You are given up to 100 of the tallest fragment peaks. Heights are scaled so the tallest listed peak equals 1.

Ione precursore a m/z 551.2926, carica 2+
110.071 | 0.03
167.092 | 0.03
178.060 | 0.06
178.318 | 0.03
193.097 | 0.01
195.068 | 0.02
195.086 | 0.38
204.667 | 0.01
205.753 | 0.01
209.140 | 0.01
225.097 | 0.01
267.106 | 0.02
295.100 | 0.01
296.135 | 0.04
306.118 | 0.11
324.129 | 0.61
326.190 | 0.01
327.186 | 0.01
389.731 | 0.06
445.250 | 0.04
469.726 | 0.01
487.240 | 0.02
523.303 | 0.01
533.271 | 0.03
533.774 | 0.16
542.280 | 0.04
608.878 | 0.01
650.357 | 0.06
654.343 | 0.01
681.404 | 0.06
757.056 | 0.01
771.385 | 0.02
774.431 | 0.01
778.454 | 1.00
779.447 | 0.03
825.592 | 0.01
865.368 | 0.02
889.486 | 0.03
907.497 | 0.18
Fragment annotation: {"y6": 681.404, "y7": 778.454, "y7²⁺": 389.731, "y8": 907.497, "b2": 195.086, "b3": 324.129, "b7": 771.385, "y8-H2O": 889.486, "y8-H2O²⁺": 445.250, "b3-H2O": 306.118, "b9-NH3²⁺": 469.726, "a2": 167.092, "a3": 296.135, "int(HE)": 267.106, "immonium H": 110.071}
Assignment: GHEPPPRPSK
Confidence: strong
Runners-up: n/a
Modifications: none | Mass error: -1.9 ppm | Neutral mass: 1100.571 Da | Termini: one end was not made by the enzyme

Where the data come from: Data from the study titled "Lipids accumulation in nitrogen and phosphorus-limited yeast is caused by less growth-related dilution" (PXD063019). Organisms in this study: Yarrowia lipolytica and Rhodotorula toruloides. Recorded for this sample: strain: IFO0880; material: cells; method: label-free data-dependent acquisition, Orbitrap Fusion Lumos. The enzyme used for digestion was trypsin. Fragmentation | HCD.